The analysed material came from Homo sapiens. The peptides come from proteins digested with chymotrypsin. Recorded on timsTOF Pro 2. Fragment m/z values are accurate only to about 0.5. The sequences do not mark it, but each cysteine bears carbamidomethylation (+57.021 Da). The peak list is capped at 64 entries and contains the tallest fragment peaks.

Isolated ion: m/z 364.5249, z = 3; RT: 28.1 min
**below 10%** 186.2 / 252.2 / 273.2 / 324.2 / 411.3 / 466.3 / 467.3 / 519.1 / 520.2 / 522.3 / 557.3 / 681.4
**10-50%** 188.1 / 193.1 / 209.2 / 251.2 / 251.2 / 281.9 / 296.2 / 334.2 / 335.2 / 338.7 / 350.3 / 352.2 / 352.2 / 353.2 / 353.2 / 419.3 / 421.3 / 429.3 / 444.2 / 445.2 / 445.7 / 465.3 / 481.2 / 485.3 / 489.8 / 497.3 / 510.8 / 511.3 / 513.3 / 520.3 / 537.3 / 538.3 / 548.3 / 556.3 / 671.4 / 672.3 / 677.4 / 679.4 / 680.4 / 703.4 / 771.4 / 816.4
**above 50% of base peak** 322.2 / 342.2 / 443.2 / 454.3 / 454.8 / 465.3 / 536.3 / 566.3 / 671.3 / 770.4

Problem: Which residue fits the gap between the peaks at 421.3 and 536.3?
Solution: Measured gap 115.0 versus residue mass 115.0: a match to aspartate (D).

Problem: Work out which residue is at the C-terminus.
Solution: Tryptophan [W].

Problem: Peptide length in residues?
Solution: 9 amino acid residues.

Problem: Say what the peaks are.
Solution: 342.2 -> y2 +HW | 443.2 -> y3 +T | 556.3 -> y4 +I | 671.3 -> y5 +D | 770.4 -> y6 +V | 454.3 -> y7 2+ +H | 510.8 -> y8 2+ +L | 322.2 -> b3 +ALH | 421.3 -> b4 +V | 536.3 -> b5 +D | 324.2 -> y2-H2O | 537.3 -> b5 M+1

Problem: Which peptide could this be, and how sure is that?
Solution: ALHVDITHW, high

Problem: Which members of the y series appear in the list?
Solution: y2, y3, y4, y5, y6, y7 and y8.

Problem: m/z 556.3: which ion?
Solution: m/z 556.3 is identified as y4, representing the last 4 residues (ITHW), charge 1+.